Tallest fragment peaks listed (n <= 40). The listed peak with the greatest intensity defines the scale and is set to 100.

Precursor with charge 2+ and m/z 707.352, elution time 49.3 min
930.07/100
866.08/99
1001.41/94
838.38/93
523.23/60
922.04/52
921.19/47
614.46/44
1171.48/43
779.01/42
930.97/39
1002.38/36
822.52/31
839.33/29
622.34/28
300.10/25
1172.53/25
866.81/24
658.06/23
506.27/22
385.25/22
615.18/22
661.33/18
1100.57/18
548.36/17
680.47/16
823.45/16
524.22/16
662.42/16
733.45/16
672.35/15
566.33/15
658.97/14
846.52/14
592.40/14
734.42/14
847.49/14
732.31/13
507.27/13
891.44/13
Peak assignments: b3 300.10, a4 385.25, y4-17 506.27, y4 523.23, y4 13C 524.22, a5 548.36, y5 622.34, y7 838.38, y7 13C 839.33, b8 891.44, y8 1001.41, y8 13C 1002.38, y10 1171.48, y10 13C 1172.53
Peptide: LEGLYESVYNAR (prob. 98%)
Modifications: none | Elemental formula: C63H96N16O21 | Calculated mass: 1412.6936 Da | Matched intensity: 41% | Bonds covered: 6 of 11 | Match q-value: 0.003 | Order not shown by the fragments: L1-E2, E6-S7, Y9-R12

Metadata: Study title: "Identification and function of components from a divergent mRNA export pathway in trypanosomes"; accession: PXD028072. Sampled organism(s): Trypanosoma cruzi Dm28c. Sample conditions: strain: Dm28c; treatment: pull-down bait TcSub2. Proteins were cut into peptides with trypsin. MS used: LTQ Orbitrap XL ETD. Fragment m/z values are accurate only to about 0.5.